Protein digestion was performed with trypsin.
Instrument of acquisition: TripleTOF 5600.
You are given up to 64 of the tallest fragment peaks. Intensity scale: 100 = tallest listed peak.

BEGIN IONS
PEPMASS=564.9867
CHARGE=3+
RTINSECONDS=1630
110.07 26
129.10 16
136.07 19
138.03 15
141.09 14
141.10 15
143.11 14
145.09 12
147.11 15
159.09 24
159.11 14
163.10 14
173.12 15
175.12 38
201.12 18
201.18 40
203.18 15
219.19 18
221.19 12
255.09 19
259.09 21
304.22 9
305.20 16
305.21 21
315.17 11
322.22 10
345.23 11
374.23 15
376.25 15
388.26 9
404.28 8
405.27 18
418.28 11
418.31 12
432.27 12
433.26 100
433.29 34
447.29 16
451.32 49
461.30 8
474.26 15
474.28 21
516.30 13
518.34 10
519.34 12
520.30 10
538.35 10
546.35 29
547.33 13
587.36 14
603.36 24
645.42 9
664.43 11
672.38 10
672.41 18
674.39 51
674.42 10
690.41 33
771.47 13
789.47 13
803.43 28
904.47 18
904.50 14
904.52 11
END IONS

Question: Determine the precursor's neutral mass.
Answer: The m/z less the proton mass (1.00728), all multiplied by 3, is 1691.938 Da.

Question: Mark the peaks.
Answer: y1+ (175.12), y3+ (345.23), y4+ (474.28), y5+ (587.36), y6+ (674.39), y7+ (803.43), y8+ (904.47), b1+ (433.26), b2+ (546.35), b4+ (690.41), b5+ (789.47), b4-H2O+ (672.41), b5-H2O+ (771.47), a1+ (405.27)

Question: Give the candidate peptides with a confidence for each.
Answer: (+304.21)-QIGSVTESIEAVR (very strong, 99%)

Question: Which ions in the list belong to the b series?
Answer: b1, b2, b4 and b5.

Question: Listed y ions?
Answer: y1, y3, y4, y5, y6, y7 and y8.

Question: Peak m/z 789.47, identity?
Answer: The ion at m/z 789.47 is b5+, corresponding to the first 5 residues (QIGSV), charge 1+.